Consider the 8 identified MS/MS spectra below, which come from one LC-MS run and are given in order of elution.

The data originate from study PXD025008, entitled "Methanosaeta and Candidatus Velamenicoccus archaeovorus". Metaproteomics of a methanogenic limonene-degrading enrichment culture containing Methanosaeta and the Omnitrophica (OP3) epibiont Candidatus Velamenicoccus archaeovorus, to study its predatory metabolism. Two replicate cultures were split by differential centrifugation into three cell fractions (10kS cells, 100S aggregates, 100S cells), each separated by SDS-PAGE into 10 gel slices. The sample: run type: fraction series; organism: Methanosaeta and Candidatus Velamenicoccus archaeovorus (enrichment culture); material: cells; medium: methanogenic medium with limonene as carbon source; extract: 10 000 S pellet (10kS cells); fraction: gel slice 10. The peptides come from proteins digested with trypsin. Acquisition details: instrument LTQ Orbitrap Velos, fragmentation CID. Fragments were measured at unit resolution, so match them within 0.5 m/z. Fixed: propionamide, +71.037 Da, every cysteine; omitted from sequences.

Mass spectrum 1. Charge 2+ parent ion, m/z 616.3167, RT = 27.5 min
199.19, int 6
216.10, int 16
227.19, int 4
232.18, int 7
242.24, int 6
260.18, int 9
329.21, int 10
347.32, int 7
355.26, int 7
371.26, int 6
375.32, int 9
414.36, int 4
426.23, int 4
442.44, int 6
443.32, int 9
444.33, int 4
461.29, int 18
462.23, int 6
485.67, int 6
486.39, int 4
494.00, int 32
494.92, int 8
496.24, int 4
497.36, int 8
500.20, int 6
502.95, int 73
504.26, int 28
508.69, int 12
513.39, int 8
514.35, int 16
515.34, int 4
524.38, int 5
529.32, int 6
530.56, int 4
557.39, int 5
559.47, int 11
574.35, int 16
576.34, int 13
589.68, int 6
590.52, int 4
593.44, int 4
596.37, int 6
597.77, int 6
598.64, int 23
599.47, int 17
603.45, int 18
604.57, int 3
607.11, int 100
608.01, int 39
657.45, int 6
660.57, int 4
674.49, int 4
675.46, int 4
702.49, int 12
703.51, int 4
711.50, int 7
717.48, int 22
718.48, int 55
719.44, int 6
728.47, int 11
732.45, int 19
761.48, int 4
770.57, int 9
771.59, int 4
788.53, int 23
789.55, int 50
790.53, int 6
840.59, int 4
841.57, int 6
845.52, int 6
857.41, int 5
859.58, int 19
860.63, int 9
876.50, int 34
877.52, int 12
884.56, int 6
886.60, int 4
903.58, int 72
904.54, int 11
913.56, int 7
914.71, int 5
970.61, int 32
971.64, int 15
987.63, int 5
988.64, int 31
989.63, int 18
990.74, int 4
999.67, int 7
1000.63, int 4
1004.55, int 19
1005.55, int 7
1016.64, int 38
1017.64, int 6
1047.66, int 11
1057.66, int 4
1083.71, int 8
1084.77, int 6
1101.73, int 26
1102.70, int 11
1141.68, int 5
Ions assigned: 232.18 is y2; 347.32 is y3; 461.29 is y4; 574.35 is y5; 702.49 is y6; 876.50 is y7; 1004.55 is y8; 502.95 is y8^2; 559.47 is y9^2; 227.19 is b2; 355.26 is b3; 529.32 is b4; 657.45 is b5; 770.57 is b6; 884.56 is b7; 999.67 is b8; 329.21 is y3-H2O; 443.32 is y4-H2O; 557.39 is y5-NH3; 199.19 is a2; 607.11 is p-H2O^2; 462.23 is y4 iso1; 703.51 is y6 iso1; 771.59 is b6 iso1; 877.52 is y7 iso1; 1000.63 is b8 iso1; 1005.55 is y8 iso1
Hits:
1. LIQCQLNDGR isolated at M+1: 99%
Mods: only the fixed ones | Intensity explained: 30% | Measured neutral mass: 1230.619 Da (M+1 peak)

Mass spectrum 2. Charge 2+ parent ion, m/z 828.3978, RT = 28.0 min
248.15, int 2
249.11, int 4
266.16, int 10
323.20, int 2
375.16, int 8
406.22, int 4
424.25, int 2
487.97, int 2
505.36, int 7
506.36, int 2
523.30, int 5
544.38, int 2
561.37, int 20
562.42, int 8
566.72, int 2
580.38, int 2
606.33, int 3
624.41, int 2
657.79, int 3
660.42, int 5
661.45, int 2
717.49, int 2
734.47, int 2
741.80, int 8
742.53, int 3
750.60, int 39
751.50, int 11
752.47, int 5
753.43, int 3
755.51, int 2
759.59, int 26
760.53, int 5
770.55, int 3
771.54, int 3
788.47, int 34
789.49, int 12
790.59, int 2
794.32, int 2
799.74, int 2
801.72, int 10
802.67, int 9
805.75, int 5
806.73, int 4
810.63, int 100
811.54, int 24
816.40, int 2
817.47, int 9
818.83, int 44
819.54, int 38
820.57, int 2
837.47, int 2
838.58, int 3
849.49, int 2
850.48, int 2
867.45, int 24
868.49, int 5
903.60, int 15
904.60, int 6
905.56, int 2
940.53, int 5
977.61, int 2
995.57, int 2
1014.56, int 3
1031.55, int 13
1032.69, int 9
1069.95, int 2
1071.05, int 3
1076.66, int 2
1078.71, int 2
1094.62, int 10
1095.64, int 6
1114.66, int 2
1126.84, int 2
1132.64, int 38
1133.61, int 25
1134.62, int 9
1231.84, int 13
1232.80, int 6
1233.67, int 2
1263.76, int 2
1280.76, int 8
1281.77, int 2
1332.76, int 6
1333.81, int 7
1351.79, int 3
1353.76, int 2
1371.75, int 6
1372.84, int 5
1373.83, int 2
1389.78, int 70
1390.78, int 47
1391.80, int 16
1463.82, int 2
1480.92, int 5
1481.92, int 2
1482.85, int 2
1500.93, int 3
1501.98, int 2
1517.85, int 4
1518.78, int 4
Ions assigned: 375.16 is y3; 561.37 is y4; 660.42 is y5; 788.47 is y6; 903.60 is y7; 1031.55 is y8; 1132.64 is y9; 1231.84 is y10; 1332.76 is y11; 1389.78 is y12; 1517.85 is y13; 759.59 is y13^2; 266.16 is b2; 323.20 is b3; 424.25 is b4; 523.30 is b5; 624.41 is b6; 752.47 is b7; 867.45 is b8; 995.57 is b9; 1094.62 is b10; 1280.76 is b11; 1351.79 is b12; 770.55 is y6-H2O; 1014.56 is y8-NH3; 1114.66 is y9-H2O; 1371.75 is y12-H2O; 750.60 is y13-H2O^2; 249.11 is b2-NH3; 406.22 is b4-H2O; 505.36 is b5-H2O; 606.33 is b6-H2O; 734.47 is b7-H2O; 849.49 is b8-H2O; 1263.76 is b11-NH3; 1333.81 is b12-H2O; 1463.82 is b13-NH3; 818.83 is p-H2O^2; 562.42 is y4 iso1; 661.45 is y5 iso1; 753.43 is b7 iso1; 789.49 is y6 iso1; 868.49 is b8 iso1; 904.60 is y7 iso1; 1032.69 is y8 iso1; 1095.64 is b10 iso1; 1133.61 is y9 iso1; 1232.80 is y10 iso1; 1281.77 is b11 iso1; 1372.84 is y12-H2O iso1; 1390.78 is y12 iso1; 1518.78 is y13 iso1
Hits:
1. HQGTVTQDQVWAER isolated at M+1: 99%
Mods: none | Intensity explained: 64% | Measured neutral mass: 1654.781 Da (M+1 peak)

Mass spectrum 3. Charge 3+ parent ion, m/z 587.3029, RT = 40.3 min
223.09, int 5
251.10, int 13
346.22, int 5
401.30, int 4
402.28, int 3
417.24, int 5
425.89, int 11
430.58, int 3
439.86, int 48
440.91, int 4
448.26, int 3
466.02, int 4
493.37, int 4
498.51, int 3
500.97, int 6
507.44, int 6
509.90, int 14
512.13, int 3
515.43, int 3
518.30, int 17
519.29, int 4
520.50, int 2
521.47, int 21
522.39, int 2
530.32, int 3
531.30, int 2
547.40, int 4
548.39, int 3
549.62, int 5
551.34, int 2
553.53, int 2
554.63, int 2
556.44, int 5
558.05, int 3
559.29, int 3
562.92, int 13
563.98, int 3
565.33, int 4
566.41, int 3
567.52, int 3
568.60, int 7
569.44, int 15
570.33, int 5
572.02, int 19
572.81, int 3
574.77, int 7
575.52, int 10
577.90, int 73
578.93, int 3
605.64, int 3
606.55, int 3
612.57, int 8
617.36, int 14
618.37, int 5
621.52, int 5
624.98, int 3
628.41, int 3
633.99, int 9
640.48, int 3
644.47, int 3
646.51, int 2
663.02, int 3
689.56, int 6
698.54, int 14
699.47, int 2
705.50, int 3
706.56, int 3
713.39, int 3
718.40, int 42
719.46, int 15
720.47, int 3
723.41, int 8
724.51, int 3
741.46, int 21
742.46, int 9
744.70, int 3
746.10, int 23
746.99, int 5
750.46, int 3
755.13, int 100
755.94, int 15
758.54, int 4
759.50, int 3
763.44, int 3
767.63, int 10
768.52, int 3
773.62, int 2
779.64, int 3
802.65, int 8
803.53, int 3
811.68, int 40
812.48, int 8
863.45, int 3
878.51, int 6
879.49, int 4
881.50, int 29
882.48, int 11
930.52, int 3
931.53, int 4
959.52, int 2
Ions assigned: 417.24 is y3; 518.30 is y4; 617.36 is y5; 718.40 is y6; 881.50 is y7; 509.90 is y8^2; 633.99 is y10^2; 698.54 is y11^2; 755.13 is y12^2; 811.68 is y13^2; 251.10 is b2; 493.37 is b4; 741.46 is b6; 878.51 is b7; 439.86 is b7^2; 521.47 is b8^2; 572.02 is b9^2; 746.10 is y12-H2O^2; 346.22 is b3-H2O; 723.41 is b6-H2O; 562.92 is b9-H2O^2; 519.29 is y4 iso1; 618.37 is y5 iso1; 719.46 is y6 iso1; 724.51 is b6-H2O iso1; 742.46 is b6 iso1; 879.49 is b7 iso1; 882.48 is y7 iso1
Hits:
1. HLLETFHYTVTNQR isolated at M+1: 99%
Mods: none | Intensity explained: 58% | Measured neutral mass: 1758.887 Da (M+1 peak)

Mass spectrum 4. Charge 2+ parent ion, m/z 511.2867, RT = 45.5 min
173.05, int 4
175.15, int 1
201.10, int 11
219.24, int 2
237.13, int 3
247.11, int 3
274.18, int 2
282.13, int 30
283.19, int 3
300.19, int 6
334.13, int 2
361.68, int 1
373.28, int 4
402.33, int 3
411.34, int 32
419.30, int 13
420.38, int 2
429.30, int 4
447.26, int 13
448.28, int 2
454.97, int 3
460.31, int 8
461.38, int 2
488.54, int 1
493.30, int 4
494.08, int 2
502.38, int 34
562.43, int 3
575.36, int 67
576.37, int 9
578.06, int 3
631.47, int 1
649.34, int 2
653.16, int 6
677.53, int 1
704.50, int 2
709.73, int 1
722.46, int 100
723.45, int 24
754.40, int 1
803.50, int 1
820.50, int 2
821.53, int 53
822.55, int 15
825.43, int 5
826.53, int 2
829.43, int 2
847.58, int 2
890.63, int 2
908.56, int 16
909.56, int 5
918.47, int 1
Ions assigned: 175.15 is y1; 274.18 is y2; 373.28 is y3; 460.31 is y4; 575.36 is y5; 722.46 is y6; 821.53 is y7; 411.34 is y7^2; 908.56 is y8; 454.97 is y8^2; 201.10 is b2; 300.19 is b3; 447.26 is b4; 562.43 is b5; 649.34 is b6; 402.33 is y7-H2O^2; 282.13 is b3-H2O; 429.30 is b4-H2O; 173.05 is a2; 419.30 is a4; 502.38 is p-H2O^2; 448.28 is b4 iso1; 461.38 is y4 iso1; 576.37 is y5 iso1; 723.45 is y6 iso1; 822.55 is y7 iso1; 909.56 is y8 iso1
Hits:
1. ISVFN(deam)SVVR: 95%
Mods: deamidation on N5 | Intensity explained: 89% | Measured neutral mass: 1020.559 Da

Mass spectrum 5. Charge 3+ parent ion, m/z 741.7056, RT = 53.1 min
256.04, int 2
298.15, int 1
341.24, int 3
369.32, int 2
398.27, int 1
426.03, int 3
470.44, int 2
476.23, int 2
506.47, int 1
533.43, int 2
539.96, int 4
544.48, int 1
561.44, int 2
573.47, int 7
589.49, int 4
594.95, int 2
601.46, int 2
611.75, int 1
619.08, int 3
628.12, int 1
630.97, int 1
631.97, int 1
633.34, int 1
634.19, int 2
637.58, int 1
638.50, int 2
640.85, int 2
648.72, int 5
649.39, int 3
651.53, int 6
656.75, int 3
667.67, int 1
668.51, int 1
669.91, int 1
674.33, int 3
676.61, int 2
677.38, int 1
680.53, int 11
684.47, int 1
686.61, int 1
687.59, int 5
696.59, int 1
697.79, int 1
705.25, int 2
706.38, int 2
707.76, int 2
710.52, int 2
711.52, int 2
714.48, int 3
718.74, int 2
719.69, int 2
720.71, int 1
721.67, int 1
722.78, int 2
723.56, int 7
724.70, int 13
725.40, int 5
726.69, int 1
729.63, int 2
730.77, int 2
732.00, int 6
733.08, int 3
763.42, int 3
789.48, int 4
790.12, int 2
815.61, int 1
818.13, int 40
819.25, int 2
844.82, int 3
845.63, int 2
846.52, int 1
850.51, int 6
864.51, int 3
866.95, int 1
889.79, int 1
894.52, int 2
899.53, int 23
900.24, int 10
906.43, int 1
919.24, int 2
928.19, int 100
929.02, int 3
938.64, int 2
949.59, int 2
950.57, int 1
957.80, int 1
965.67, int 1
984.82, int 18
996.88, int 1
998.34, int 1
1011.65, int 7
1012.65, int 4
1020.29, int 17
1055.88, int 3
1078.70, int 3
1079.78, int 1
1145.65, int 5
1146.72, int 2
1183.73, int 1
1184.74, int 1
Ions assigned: 763.42 is y7; 850.51 is y8; 1145.65 is y11; 573.47 is y11^2; 651.53 is y12^2; 724.70 is y13^2; 789.48 is y14^2; 818.13 is y15^2; 899.53 is y16^2; 928.19 is y17^2; 984.82 is y18^2; 1020.29 is y19^2; 680.53 is y19^3; 1055.88 is y20^2; 589.49 is b6; 1078.70 is b10; 687.59 is b13^2; 1079.78 is b10 iso1; 1146.72 is y11 iso1
Hits:
1. LAAIGYGEFRPVVSN(deam)DTAEGR: 90%
Mods: deamidation on N15 | Intensity explained: 61% | Measured neutral mass: 2222.095 Da

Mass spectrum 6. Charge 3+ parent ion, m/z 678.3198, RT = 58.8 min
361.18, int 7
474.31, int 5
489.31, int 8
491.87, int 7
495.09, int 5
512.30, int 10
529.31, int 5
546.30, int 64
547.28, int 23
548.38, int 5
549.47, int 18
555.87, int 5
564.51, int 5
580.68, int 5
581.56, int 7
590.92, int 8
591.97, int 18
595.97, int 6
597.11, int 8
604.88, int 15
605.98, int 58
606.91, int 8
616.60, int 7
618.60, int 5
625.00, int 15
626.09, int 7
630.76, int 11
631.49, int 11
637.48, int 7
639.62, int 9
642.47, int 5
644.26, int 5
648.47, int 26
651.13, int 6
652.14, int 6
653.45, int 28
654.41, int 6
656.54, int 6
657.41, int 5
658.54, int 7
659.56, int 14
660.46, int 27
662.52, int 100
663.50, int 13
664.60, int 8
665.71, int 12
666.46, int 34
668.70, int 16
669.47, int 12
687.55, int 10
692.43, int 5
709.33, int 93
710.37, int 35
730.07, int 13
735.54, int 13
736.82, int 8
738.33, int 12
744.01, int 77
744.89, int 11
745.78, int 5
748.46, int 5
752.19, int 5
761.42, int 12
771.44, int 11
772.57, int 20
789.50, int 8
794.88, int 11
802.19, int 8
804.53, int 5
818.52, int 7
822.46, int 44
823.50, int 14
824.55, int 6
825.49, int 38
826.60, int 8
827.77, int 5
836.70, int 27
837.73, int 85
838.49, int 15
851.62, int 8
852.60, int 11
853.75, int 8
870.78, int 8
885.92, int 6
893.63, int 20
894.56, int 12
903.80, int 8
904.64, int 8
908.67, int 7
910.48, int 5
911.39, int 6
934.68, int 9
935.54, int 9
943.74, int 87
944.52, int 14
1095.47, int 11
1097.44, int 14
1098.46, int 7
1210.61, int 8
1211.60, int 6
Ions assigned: 361.18 is y3; 489.31 is y4; 546.30 is y5; 709.33 is y6; 822.46 is y7; 935.54 is y8; 748.46 is b6; 911.39 is b7; 491.87 is b8^2; 1097.44 is b9; 549.47 is b9^2; 1210.61 is b10; 605.98 is b10^2; 662.52 is b11^2; 744.01 is b12^2; 772.57 is b13^2; 836.70 is b14^2; 943.74 is b16^2; 529.31 is y5-NH3; 804.53 is y7-H2O; 653.45 is b11-H2O^2; 547.28 is y5 iso1; 710.37 is y6 iso1; 823.50 is y7 iso1; 1098.46 is b9 iso1; 1211.60 is b10 iso1
Hits:
1. YHNDAFYADILYGQDVK isolated at M+1: 99%
Mods: none | Intensity explained: 48% | Measured neutral mass: 2031.938 Da (M+1 peak)

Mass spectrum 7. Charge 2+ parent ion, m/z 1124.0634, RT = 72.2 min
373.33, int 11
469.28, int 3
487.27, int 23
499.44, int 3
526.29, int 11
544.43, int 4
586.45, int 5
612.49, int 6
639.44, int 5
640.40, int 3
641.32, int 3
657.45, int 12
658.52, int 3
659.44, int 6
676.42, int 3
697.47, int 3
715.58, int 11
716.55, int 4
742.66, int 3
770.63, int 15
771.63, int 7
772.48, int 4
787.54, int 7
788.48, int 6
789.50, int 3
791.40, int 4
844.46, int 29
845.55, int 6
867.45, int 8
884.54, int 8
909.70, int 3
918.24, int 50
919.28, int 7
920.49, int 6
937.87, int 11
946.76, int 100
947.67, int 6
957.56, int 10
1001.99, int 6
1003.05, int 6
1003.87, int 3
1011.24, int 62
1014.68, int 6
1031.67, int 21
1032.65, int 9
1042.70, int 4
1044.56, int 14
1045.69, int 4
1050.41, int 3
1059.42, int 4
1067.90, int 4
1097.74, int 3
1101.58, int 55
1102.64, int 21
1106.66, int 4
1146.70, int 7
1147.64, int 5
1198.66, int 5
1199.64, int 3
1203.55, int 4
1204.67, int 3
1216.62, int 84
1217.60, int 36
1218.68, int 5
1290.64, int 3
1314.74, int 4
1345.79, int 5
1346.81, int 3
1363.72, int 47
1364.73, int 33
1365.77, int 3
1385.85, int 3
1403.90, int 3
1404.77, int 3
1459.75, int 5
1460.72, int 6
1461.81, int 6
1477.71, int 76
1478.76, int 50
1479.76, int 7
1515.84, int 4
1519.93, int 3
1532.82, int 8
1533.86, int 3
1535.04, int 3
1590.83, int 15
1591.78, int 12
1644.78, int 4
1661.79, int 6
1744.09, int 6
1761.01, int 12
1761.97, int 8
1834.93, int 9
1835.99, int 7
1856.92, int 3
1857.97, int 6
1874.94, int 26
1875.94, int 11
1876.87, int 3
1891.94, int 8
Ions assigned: 373.33 is y3; 487.27 is y4; 586.45 is y5; 715.58 is y6; 844.46 is y7; 957.56 is y8; 1044.56 is y9; 1101.58 is y10; 1216.62 is y11; 1363.72 is y12; 1477.71 is y13; 1590.83 is y14; 1834.93 is y16; 918.24 is y16^2; 1891.94 is y17; 946.76 is y17^2; 1011.24 is y18^2; 657.45 is b6; 770.63 is b7; 884.54 is b8; 1031.67 is b9; 1146.70 is b10; 1203.55 is b11; 1290.64 is b12; 1403.90 is b13; 1532.82 is b14; 1661.79 is b15; 1761.01 is b16; 1874.94 is b17; 469.28 is y4-H2O; 697.47 is y6-H2O; 1198.66 is y11-H2O; 1459.75 is y13-H2O; 1460.72 is y13-NH3; 639.44 is b6-H2O; 867.45 is b8-NH3; 1014.68 is b9-NH3; 1385.85 is b13-H2O; 1515.84 is b14-NH3; 1644.78 is b15-NH3; 1856.92 is b17-H2O; 1857.97 is b17-NH3; 658.52 is b6 iso1; 716.55 is y6 iso1; 771.63 is b7 iso1; 845.55 is y7 iso1; 1032.65 is b9 iso1; 1045.69 is y9 iso1; 1102.64 is y10 iso1; 1147.64 is b10 iso1; 1204.67 is b11 iso1; 1217.60 is y11 iso1; 1364.73 is y12 iso1; 1404.77 is b13 iso1; 1461.81 is y13-NH3 iso1; 1478.76 is y13 iso1; 1533.86 is b14 iso1; 1591.78 is y14 iso1; 1761.97 is b16 iso1; 1835.99 is y16 iso1; 1875.94 is b17 iso1
Hits:
1. IIEGPFLNFN(deam)GSIEEVNPEK: 99%
Mods: deamidation on N10 | Intensity explained: 85% | Measured neutral mass: 2246.112 Da

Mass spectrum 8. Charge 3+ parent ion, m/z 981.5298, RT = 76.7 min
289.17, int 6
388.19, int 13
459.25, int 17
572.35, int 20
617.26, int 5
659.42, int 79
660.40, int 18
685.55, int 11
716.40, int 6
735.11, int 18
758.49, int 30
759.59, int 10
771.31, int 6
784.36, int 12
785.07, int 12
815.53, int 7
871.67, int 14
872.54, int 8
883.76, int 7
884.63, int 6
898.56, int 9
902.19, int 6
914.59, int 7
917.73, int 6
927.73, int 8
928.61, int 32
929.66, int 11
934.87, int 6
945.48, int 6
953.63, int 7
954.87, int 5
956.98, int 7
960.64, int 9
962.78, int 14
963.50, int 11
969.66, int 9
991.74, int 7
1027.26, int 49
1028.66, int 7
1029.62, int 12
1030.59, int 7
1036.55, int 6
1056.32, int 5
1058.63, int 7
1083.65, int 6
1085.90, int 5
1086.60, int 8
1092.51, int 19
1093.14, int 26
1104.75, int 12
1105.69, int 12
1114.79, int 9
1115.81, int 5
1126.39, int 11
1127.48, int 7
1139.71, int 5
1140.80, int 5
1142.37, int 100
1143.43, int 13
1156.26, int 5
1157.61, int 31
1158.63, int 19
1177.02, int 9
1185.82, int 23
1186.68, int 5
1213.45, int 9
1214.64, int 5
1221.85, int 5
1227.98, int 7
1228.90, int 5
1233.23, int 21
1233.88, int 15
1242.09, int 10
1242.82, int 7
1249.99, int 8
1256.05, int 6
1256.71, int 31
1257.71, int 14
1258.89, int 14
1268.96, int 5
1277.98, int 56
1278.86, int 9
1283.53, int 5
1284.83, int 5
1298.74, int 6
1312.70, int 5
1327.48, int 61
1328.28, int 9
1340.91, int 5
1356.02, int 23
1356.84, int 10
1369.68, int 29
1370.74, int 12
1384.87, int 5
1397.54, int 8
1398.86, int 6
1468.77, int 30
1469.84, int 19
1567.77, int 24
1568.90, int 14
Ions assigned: 289.17 is y3; 388.19 is y4; 459.25 is y5; 572.35 is y6; 659.42 is y7; 758.49 is y8; 871.67 is y9; 928.61 is y10; 1029.62 is y11; 1158.63 is y12; 771.31 is b8; 1058.63 is b11; 1157.61 is b12; 1256.71 is b13; 1369.68 is b14; 685.55 is b14^2; 1468.77 is b15; 735.11 is b15^2; 1567.77 is b16; 784.36 is b16^2; 956.98 is b19^2; 1092.51 is b22^2; 1142.37 is b23^2; 1185.82 is b24^2; 1242.09 is b25^2; 1277.98 is b26^2; 1327.48 is b27^2; 1356.02 is b28^2; 1083.65 is b22-H2O^2; 1233.23 is b25-H2O^2; 660.40 is y7 iso1; 759.59 is y8 iso1; 929.66 is y10 iso1; 1030.59 is y11 iso1; 1257.71 is b13 iso1; 1370.74 is b14 iso1; 1469.84 is b15 iso1; 1568.90 is b16 iso1
Hits:
1. AALGISEETDAVVLVVSEETGLVSLAVGGR isolated at M+1: 99%
Mods: none | Intensity explained: 62% | Measured neutral mass: 2941.568 Da (M+1 peak)